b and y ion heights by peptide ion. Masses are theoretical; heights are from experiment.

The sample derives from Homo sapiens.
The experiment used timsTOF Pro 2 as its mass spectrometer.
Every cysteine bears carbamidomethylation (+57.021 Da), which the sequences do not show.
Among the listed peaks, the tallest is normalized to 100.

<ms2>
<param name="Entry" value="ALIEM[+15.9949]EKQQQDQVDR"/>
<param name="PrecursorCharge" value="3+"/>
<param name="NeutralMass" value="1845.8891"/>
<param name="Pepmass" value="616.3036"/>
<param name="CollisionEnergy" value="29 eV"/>
<mz>290.146 298.213 389.214 427.255 444.712 508.741 517.273 572.789 574.291 608.306 632.300 637.310 665.819 703.333 710.828 729.848 760.358 775.349 831.428 831.891 888.417 888.433 959.487 1016.476 1087.545</mz>
<intensity>22 12 21 22 27 23 29 39 26 34 41 31 18 22 30 21 29 100 9 60 16 22 32 23 11</intensity>
<ion>"y2" "b3" "y3" "b4" "y7^2" "y8^2" "y4" "y9^2" "b5" "b10^2" "y5" "y10^2" "b11^2" "b6" "y11^2" "b12^2" "y6" "y12^2" "b7" "y13^2" "y7" "y14^2" "b8" "y8" "b9"</ion>
</ms2>

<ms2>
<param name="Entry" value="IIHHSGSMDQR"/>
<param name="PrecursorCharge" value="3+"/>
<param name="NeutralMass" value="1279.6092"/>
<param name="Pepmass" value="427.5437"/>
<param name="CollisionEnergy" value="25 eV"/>
<mz>251.150 275.126 303.178 366.693 418.204 459.198 489.727 501.293 527.728 549.245 584.270 588.325 636.277 645.347 693.298 732.379 780.331 863.419 917.389</mz>
<intensity>15 26 56 19 12 54 14 12 100 29 26 15 33 14 60 8 45 8 27</intensity>
<ion>"b4^2" "y4^2" "y2" "b7^2" "y3" "y8^2" "b9^2" "b4" "y9^2" "y4" "y10^2" "b5" "y5" "b6" "y6" "b7" "y7" "b8" "y8"</ion>
</ms2>

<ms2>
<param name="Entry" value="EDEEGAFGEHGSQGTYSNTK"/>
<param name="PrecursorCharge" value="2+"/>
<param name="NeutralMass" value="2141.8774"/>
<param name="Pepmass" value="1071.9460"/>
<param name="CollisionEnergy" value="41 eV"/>
<mz>612.299 631.221 770.368 898.427 1042.480 1101.412 1179.539 1365.603</mz>
<intensity>80 96 100 96 46 20 74 82</intensity>
<ion>"y5" "b6" "y7" "y8" "y10" "b10" "y11" "y13"</ion>
</ms2>

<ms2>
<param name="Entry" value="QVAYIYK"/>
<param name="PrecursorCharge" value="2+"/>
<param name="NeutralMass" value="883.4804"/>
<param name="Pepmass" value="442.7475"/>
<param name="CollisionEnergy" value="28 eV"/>
<mz>299.171 310.176 423.260 462.235 575.319 586.324 657.361 738.382 756.429</mz>
<intensity>21 82 58 21 8 26 100 18 7</intensity>
<ion>"b3" "y2" "y3" "b4" "b5" "y4" "y5" "b6" "y6"</ion>
</ms2>

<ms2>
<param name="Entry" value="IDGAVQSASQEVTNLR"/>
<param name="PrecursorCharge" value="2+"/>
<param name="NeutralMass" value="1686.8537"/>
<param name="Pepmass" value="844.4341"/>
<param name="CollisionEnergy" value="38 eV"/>
<mz>286.140 288.203 357.177 402.246 456.245 503.294 584.304 602.362 671.336 731.405 742.373 829.405 859.463 946.495 957.464 1017.532 1086.506 1104.564 1185.575 1232.623 1286.622 1331.691 1513.749</mz>
<intensity>15 32 39 32 39 100 36 30 33 50 49 28 25 61 25 26 18 35 5 33 19 16 29</intensity>
<ion>"b3" "y2" "b4" "y3" "b5" "y4" "b6" "y5" "b7" "y6" "b8" "b9" "y7" "y8" "b10" "y9" "b11" "y10" "b12" "y11" "b13" "y12" "b15"</ion>
</ms2>

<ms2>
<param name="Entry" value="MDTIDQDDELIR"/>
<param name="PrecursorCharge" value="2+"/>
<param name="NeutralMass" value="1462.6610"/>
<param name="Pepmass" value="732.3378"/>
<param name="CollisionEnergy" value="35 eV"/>
<mz>247.075 288.203 348.122 401.287 461.206 530.330 576.233 645.357 704.292 760.384 819.319 888.442 934.346 1003.469 1063.388 1116.553 1176.473 1217.601 1289.557 1332.628</mz>
<intensity>11 5 58 8 9 12 11 16 9 31 7 24 4 100 12 16 6 10 5 14</intensity>
<ion>"b2" "y2" "b3" "y3" "b4" "y4" "b5" "y5" "b6" "y6" "b7" "y7" "b8" "y8" "b9" "y9" "b10" "y10" "b11" "y11"</ion>
</ms2>

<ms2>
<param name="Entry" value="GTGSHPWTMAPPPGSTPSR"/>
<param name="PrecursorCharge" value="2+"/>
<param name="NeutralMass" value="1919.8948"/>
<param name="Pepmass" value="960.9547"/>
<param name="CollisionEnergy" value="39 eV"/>
<mz>440.189 723.321 895.463 966.500 1026.446 1097.541</mz>
<intensity>73 58 14 42 89 100</intensity>
<ion>"b5" "b7" "y9" "y10" "b10" "y11"</ion>
</ms2>

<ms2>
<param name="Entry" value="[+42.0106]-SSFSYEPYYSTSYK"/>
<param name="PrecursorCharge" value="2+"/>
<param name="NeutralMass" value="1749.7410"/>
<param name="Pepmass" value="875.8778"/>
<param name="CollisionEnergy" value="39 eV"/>
<mz>310.176 364.150 397.208 451.182 498.256 585.288 614.246 743.288 748.351 840.341 911.415 1003.404 1008.467 1137.510 1166.468 1253.500 1300.573 1387.605</mz>
<intensity>2 34 12 23 6 30 9 11 9 4 4 2 100 23 2 3 16 12</intensity>
<ion>"y2" "b3" "y3" "b4" "y4" "y5" "b5" "b6" "y6" "b7" "y7" "b8" "y8" "y9" "b9" "b10" "y10" "y11"</ion>
</ms2>

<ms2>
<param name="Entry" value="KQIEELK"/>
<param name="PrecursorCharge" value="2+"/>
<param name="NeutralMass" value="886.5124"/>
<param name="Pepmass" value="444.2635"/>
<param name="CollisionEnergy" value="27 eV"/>
<mz>257.161 260.197 370.245 389.239 499.287 518.282 628.330 631.366 741.414 759.425</mz>
<intensity>11 25 6 22 22 40 59 94 35 100</intensity>
<ion>"b2" "y2" "b3" "y3" "b4" "y4" "b5" "y5" "b6" "y6"</ion>
</ms2>

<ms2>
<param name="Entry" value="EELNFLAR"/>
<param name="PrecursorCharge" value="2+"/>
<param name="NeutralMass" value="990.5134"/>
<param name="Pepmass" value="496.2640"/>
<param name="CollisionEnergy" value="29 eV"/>
<mz>246.156 259.092 359.240 506.309 620.352 633.288 733.436 862.478</mz>
<intensity>21 53 41 75 100 20 51 26</intensity>
<ion>"y2" "b2" "y3" "y4" "y5" "b5" "y6" "y7"</ion>
</ms2>

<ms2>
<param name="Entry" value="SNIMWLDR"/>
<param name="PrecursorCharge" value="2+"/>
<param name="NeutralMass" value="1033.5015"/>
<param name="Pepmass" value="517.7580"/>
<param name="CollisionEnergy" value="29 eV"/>
<mz>202.082 290.146 315.166 403.230 446.207 589.309 632.286 720.350 833.434 947.477</mz>
<intensity>16 18 21 61 9 100 8 100 25 12</intensity>
<ion>"b2" "y2" "b3" "y3" "b4" "y4" "b5" "y5" "y6" "y7"</ion>
</ms2>